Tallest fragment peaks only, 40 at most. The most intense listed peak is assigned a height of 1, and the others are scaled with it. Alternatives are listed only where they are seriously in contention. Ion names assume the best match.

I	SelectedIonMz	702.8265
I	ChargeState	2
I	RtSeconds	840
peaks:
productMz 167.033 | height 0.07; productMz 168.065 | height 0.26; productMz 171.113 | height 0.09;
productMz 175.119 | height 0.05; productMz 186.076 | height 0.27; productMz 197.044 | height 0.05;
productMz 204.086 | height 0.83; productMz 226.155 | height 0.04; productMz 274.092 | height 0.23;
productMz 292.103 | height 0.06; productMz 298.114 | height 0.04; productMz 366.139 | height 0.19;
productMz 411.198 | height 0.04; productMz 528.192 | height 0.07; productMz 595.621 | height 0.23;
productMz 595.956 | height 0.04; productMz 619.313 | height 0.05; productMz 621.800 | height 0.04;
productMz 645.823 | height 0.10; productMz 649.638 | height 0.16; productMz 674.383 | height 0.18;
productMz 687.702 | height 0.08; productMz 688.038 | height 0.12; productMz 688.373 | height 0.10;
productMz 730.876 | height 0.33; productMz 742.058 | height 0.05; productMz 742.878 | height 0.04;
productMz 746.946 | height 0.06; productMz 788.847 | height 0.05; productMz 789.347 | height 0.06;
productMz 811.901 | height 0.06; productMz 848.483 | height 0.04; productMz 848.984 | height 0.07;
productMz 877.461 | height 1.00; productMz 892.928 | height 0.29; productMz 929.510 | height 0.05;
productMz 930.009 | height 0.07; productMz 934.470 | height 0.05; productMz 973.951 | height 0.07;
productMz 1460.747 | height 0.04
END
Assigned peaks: none made
Best hit: unknown

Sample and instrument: The sample was digested using trypsin. The experiment used HCD for fragmentation.